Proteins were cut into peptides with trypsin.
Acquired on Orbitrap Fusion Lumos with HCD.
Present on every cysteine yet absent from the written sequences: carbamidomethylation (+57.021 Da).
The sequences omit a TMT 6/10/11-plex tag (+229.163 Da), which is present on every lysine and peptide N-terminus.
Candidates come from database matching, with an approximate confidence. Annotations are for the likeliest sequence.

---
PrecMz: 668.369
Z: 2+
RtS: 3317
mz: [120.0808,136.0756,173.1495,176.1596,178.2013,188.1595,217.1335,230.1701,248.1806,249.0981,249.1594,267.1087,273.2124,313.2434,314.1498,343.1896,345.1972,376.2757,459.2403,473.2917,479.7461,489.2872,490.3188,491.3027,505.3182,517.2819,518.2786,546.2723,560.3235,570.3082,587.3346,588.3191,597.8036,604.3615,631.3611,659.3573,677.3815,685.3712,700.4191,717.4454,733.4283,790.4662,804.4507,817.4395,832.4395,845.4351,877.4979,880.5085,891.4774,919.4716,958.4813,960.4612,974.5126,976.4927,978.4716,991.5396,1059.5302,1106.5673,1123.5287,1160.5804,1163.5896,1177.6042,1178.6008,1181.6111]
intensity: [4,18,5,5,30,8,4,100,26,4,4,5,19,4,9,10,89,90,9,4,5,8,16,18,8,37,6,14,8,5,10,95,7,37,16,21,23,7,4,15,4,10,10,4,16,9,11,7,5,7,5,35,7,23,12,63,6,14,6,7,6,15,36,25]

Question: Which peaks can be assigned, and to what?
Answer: {"cleaved tag": 230.1701, "b1": 345.1972, "y1": 376.2757, "b2": 459.2403, "y2-H2O": 473.2917, "y2": 491.3027, "a3": 518.2786, "b3": 546.2723, "a4": 631.3611, "b4": 659.3573, "y3": 677.3815, "y4": 790.4662, "a5": 817.4395, "b5": 845.4351, "y5": 877.4979, "b6": 960.4612, "y6-NH3": 974.5126, "y6": 991.5396}

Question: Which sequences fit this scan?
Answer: N[+0.9840]NSLWDK
Match confidence: very strong

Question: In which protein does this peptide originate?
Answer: Long-chain-fatty-acid--CoA ligase 1 (Acsl1, P41216), residues 409 to 415.